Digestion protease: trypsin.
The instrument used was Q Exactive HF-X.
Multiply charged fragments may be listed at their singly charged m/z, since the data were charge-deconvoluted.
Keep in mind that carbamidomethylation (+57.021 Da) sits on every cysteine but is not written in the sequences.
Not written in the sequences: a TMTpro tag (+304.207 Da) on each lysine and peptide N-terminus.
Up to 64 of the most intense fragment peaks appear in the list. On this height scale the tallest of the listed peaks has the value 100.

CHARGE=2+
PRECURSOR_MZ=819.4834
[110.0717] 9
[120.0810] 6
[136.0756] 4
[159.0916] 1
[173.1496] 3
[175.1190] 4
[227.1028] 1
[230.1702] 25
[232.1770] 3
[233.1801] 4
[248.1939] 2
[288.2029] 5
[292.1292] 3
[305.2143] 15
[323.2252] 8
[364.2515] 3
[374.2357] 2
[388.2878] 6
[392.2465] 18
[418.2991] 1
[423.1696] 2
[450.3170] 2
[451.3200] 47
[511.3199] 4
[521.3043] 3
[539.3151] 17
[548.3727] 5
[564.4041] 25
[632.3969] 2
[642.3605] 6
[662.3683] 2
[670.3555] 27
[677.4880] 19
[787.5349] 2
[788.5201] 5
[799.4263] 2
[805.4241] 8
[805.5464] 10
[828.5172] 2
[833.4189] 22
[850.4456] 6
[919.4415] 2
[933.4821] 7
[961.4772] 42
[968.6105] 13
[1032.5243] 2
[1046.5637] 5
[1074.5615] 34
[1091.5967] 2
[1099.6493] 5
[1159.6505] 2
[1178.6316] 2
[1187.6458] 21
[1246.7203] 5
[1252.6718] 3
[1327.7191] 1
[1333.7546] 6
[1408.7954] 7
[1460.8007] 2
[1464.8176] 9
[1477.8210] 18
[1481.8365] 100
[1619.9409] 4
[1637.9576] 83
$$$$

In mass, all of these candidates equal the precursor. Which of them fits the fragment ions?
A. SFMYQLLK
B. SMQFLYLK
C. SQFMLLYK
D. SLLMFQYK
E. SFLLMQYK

A, that is, SFMYQLLK. b and y ion matches: 14 for A, 6 for B, 4 for C, 4 for D and 6 for E.

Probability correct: 99%
Assignments:
mz,ion
120.0810,Imm-F
136.0756,Imm-Y
292.1292,YQ internal
305.2143,cleaved tag
364.2515,a1
392.2465,b1
423.1696,MYQ internal
451.3200,y1
511.3199,a2
521.3043,b2-H2O
539.3151,b2
564.4041,y2
642.3605,a3
670.3555,b3
677.4880,y3
787.5349,y4-H2O
788.5201,y4-NH3
805.4241,a4
805.5464,y4
833.4189,b4
933.4821,a5
961.4772,b5
968.6105,y5
1046.5637,a6
1074.5615,b6
1099.6493,y6
1159.6505,a7
1187.6458,b7
1246.7203,y7
1637.9576,prec